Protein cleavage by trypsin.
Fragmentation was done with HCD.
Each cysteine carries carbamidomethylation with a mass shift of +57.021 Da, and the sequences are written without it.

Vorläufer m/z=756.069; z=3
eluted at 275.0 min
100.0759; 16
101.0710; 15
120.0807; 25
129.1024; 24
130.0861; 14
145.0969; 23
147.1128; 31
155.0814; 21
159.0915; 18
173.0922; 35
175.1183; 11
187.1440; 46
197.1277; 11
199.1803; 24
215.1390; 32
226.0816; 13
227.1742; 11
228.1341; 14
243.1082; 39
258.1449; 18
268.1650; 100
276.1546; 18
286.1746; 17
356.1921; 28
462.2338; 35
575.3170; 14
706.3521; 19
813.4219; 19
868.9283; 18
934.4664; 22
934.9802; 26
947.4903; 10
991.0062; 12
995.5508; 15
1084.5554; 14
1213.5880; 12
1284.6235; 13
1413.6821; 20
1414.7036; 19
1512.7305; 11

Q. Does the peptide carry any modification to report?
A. No, nothing to report.

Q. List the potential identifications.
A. ATLLNQLVEAEHQIMLWEK
Confidence: very strong, 99%

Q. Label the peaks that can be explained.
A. 101.0710 is immonium Q, 129.1024 is y1-H2O, 130.0861 is y1-NH3, 145.0969 is a2, 147.1128 is y1, 155.0814 is b2-H2O, 159.0915 is immonium W, 173.0922 is b2, 187.1440 is internal TL-CO, 197.1277 is internal TL-H2O, 199.1803 is internal LL-CO, 215.1390 is internal TL, 227.1742 is internal LL, 228.1341 is internal LN, 243.1082 is internal NQ, 258.1449 is y2-H2O, 268.1650 is b3-H2O, 276.1546 is y2, 286.1746 is b3, 356.1921 is internal LNQ, 462.2338 is y3, 575.3170 is y4, 706.3521 is y5, 813.4219 is y13++, 868.9283 is y14-NH3++, 934.4664 is y15++, 947.4903 is y7, 991.0062 is y16++, 1084.5554 is y8, 1213.5880 is y9, 1284.6235 is y10, 1413.6821 is y11, 1512.7305 is y12

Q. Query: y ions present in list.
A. y1, y2, y3, y4, y5, y7, y8, y9, y10, y11, y12, y13, y15 and y16.

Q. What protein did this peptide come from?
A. Coiled-coil domain-containing protein 40 (CCDC40, Q4G0X9), residues 894 to 912.